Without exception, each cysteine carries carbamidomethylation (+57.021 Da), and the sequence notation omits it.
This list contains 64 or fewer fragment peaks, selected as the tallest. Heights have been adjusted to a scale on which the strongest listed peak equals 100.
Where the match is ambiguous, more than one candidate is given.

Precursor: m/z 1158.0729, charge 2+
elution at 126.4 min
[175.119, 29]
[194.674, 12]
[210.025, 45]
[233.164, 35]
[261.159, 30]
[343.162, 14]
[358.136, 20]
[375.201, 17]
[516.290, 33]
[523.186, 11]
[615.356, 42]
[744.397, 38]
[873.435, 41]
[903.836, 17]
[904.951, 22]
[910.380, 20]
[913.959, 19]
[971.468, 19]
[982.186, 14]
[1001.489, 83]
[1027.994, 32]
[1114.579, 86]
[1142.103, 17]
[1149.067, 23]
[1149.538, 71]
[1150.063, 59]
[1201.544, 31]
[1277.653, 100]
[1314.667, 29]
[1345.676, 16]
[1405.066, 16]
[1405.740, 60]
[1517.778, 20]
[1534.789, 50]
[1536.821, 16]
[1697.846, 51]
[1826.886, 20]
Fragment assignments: 175.119: y1 +R; 516.290: y4 +NIN; 615.356: y5 +V; 744.397: y6 +E; 873.435: y7 +E; 1001.489: y8 +Q; 1114.579: y9 +L; 1277.653: y10 +Y; 1405.740: y11 +K; 1534.789: y12 +E; 1697.846: y13 +Y; 1027.994: y16++ +NDQ; 261.159: b2 +FI; 375.201: b3 +N; 910.380: b7; 1201.544: b9 +KY; 1517.778: y12-NH3; 904.951: y14-NH3++; 233.164: a2; 1149.067: precursor-H2O++; 1149.538: precursor-NH3++; 343.162: int(IND); 358.136: int(NDQ)
Proposed peptides: {"FINDQYEKYLQEEVNINR": 0.99}
Modified residues: none | Molecular formula: C103H155N27O34 | Precursor error: +3.6 ppm | Intensity explained: 75% | Bond coverage: 13 of 17 | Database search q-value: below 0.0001 | Precursor neutral mass: 2314.131 Da | Residues the ladder does not order: F1-I2, D4-Q5, N15-N17

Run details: Species listed for the study: Homo sapiens and Mus musculus. Enzyme used for proteolysis: trypsin. Measured on Q Exactive.